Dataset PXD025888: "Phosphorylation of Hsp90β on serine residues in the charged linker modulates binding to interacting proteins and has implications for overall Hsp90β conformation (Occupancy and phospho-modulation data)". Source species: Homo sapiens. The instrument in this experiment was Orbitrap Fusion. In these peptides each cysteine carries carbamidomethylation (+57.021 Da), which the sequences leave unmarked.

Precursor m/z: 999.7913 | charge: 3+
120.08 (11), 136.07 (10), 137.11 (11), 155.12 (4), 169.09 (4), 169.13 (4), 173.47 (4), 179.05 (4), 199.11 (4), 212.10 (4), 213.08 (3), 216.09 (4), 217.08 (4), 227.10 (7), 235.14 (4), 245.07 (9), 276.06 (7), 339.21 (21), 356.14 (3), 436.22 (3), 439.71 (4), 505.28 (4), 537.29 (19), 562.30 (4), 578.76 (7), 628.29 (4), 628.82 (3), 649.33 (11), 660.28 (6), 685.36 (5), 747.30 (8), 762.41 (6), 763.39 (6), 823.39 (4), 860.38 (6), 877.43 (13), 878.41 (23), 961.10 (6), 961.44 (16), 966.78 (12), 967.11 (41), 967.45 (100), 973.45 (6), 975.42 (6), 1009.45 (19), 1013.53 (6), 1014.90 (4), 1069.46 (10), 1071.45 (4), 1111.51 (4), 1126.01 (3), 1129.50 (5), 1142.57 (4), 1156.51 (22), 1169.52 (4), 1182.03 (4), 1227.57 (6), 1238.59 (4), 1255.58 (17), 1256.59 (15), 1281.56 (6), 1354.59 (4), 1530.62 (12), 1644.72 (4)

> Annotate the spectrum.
{"155.12": "y1", "339.21": "y3", "660.28": "y6", "747.30": "y7", "860.38": "y8", "975.42": "y9", "1111.51": "y10", "1354.59": "y12", "537.29": "b4", "763.39": "b6", "878.41": "b7", "439.71": "b7^2", "1009.45": "b8", "1156.51": "b9", "578.76": "b9^2", "1255.58": "b10", "628.29": "b10^2", "1530.62": "b12", "1069.46": "b17^2", "1126.01": "b18^2", "1169.52": "b19^2", "137.11": "y1-H2O", "505.28": "y5-H3PO4", "562.30": "y6-H3PO4", "649.33": "y7-H3PO4", "762.41": "y8-H3PO4", "877.43": "y9-H3PO4", "1013.53": "y10-H3PO4", "1142.57": "y11-H3PO4", "628.82": "y12-H3PO4^2", "685.36": "y13-H3PO4^2", "1182.03": "y21-H3PO4^2", "1227.57": "a10", "967.11": "precursor-H3PO4^3", "199.11": "int. PE-CO", "217.08": "int. ED-CO", "227.10": "int. PE", "245.07": "int. ED", "276.06": "int. CD", "120.08": "imm. F", "967.45": "precursor-H3PO4^3 M+1", "1256.59": "b10 M+1"}

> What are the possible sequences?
{"ER(+10.01)IQPEDMFVCDINEK(+8.01)DISGPS(+79.97)PSK(+8.01)": 0.98}

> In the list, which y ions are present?
y1, y3, y6, y7, y8, y9, y10 and y12.

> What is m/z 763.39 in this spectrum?
The peak at m/z 763.39 is b6: the first 6 residues (ERIQPE), charge 1+.